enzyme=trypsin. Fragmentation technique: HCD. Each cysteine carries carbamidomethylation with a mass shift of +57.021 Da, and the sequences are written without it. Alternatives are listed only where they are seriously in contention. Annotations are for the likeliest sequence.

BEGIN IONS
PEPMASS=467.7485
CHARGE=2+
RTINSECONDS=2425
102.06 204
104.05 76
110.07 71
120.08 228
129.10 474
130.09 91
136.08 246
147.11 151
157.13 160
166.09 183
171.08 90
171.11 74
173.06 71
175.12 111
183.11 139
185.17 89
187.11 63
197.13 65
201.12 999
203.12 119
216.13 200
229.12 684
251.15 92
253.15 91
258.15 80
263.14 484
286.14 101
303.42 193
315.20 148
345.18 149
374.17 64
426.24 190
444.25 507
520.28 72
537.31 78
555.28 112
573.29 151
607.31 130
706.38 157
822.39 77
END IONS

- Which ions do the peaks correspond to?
  102.06,imm. E
120.08,imm. F
166.09,y1
187.11,int VS
201.12,a2
216.13,int SK
229.12,b2
258.15,int KE
263.14,y2
315.20,int VSK
345.18,y6-NH3(2+)
374.17,y3-H2O
444.25,int EVSK
520.28,y4
607.31,y5
706.38,y6

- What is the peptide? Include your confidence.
  - VEVSKEPF | 0.99

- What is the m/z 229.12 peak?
  At m/z 229.12 the ion is b2, which denotes the first 2 residues (VE), charge 1+.